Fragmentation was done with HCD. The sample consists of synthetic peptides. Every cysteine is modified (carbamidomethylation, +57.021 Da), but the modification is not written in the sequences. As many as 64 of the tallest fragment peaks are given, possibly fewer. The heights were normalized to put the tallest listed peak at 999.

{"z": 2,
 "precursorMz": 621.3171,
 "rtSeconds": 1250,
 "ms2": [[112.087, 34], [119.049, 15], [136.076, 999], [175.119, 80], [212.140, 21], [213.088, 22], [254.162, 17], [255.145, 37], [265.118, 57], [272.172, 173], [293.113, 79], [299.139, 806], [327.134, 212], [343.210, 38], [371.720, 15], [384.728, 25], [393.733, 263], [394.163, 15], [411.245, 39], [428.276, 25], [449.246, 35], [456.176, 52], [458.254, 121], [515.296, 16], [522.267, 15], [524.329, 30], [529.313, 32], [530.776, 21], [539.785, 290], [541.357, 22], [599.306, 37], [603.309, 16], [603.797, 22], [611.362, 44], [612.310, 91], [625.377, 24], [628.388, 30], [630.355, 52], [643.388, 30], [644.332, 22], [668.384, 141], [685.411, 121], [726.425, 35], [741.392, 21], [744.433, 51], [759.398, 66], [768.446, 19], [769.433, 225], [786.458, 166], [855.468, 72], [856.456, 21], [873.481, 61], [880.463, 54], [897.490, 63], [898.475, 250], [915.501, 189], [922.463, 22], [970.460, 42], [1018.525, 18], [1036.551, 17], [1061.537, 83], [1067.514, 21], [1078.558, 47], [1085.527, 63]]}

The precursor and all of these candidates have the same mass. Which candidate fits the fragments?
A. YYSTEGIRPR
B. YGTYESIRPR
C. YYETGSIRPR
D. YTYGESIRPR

Answer: C
Ion types: b and y; matched: 11 for A, 9 for B, 17 for C and 10 for D.

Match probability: 99%
What each peak is: Y immonium = 136.076 | a2 = 299.139 | y9++ = 539.785 | y7++ = 393.733 | y8-NH3 = 898.475 | y7-NH3 = 769.433 | b2 = 327.134 | y8 = 915.501 | y2 = 272.172 | y7 = 786.458 | y6-NH3 = 668.384 | y8++ = 458.254 | y6 = 685.411 | p-H2O++ = 612.310 | y9-NH3 = 1061.537 | y1 = 175.119 | internal-YE = 293.113 | y8-H2O = 897.490 | internal-YE-CO = 265.118 | b3 = 456.176 | y9 = 1078.558 | y5-NH3 = 611.362 | b8 = 970.460 | y3-NH3 = 411.245 | y6++ = 343.210 | y2-NH3 = 255.145 | y8-H2O++ = 449.246 | R-NH3 immonium = 112.087 | y4-NH3 = 524.329 | y5 = 628.388 | y7-H2O++ = 384.728 | y3 = 428.276 | y4 = 541.357 | y9-H2O++ = 530.776 | b9 = 1067.514 | y7-H2O = 768.446 | y2-H2O = 254.162 | internal-YET = 394.163